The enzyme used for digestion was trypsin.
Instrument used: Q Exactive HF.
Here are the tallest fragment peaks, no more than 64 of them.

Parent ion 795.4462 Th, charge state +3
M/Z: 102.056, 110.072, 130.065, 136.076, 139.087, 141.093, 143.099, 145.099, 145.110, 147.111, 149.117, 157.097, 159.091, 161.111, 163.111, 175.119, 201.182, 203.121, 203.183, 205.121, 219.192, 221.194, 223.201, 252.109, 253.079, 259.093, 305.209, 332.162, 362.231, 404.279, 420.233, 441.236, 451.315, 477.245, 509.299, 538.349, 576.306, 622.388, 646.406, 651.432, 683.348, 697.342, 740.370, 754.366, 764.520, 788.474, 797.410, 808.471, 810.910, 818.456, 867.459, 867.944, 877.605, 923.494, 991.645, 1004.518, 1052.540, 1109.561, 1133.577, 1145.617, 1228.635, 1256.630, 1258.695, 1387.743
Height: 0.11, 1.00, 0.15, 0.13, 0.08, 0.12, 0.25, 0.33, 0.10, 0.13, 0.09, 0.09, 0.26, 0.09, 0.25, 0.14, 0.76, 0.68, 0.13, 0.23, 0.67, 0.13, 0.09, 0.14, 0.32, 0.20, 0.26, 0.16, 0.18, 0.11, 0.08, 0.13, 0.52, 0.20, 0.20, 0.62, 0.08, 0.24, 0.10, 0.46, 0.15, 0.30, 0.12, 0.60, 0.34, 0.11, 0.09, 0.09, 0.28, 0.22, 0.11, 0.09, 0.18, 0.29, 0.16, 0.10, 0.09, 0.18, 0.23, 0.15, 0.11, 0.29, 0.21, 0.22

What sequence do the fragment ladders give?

Neutral precursor mass: 2383.317 Da, from m/z 795.4462 at charge 3+.

y-ion ladder, read starting at the C-terminus, from H2O plus a proton (19.018):
y1 451.315: +432.297 = K(+304.21)
y2 538.349: +87.034 = S
y3 651.432: +113.083 = L/I
y4 764.520: +113.088 = L/I
y5 877.605: +113.085 = L/I
y6 991.645: +114.040 = N
From: last y ion; to: whole peptide (MH+); difference: 1392.68 = a gap, left open

b ions: N-terminus first, starting mass one proton (1.007):
b1 362.231: +361.224 = G with the terminal +304.21
b2 509.299: +147.068 = F
b3 622.388: +113.089 = L/I
b4 808.471: +186.083 = W
b5 923.494: +115.023 = D
b6 1052.540: +129.046 = E
b7 1109.561: +57.021 = G
b8 1256.630: +147.069 = F

Joining the ladders at b 1256.630 and y 991.645: 137.06 = H

Calculated mass 2383.315 Da; matched peptide (+304.21)-GFLWDEGFHNLLISK(+304.21). The ladders do not distinguish L from I.

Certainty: almost certain
Fragment assignments:
102.06,immonium E
110.07,immonium H
159.09,immonium W
252.11,internal-HN
362.23,b1
451.32,y1
509.30,b2
538.35,y2
622.39,b3
651.43,y3
697.34,b9++
754.37,b10++
764.52,y4
808.47,b4
810.91,b11++
867.46,b12++
877.61,y5
923.49,b5
991.65,y6
1052.54,b6
1109.56,b7
1228.64,a8
1256.63,b8